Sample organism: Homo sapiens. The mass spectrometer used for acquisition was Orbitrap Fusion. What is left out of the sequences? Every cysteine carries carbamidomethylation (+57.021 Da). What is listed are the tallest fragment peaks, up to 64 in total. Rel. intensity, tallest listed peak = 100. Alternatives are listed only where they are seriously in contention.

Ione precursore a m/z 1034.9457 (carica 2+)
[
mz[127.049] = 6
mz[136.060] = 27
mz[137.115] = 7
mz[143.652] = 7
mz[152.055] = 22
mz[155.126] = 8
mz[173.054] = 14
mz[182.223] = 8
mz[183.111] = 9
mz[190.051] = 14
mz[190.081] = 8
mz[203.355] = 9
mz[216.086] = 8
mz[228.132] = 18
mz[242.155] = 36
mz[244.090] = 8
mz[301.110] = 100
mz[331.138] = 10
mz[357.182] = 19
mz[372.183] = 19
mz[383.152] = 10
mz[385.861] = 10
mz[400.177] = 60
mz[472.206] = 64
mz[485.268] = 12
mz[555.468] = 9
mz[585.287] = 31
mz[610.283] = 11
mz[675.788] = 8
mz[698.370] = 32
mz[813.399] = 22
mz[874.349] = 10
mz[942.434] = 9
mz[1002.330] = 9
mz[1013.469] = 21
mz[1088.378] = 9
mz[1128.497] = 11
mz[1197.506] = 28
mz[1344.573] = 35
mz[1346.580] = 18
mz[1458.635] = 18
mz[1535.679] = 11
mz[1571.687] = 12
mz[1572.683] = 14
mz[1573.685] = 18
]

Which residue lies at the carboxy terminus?
Lysine, K.

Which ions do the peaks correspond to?
- 155.126: y1 +K[+8.0142]
- 242.155: y2 +S
- 357.182: y3 +D
- 472.206: y4 +D
- 585.287: y5 +I
- 698.370: y6 +L
- 813.399: y7 +D
- 942.434: y8 +E
- 1013.469: y9 +A
- 1128.497: y10 +D
- 173.054: b2 +GD
- 301.110: b3 +Q
- 400.177: b4 +V
- 137.115: y1-H2O
- 1344.573: y12-H3PO4
- 1458.635: y13-H3PO4
- 383.152: b4-NH3
- 372.183: a4
- 228.132: QV internal
- 244.090: DQ internal

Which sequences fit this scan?
GDQVLNFS[+79.9663]DAEDLIDDSK[+8.0142]
ID confidence: almost certain, 99%

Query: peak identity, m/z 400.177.
m/z 400.177 corresponds to b4, i.e. the first 4 residues (GDQV), charge 1+.

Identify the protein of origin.
Microspherule protein 1 (MCRS1, Q96EZ8), residues 275 to 292.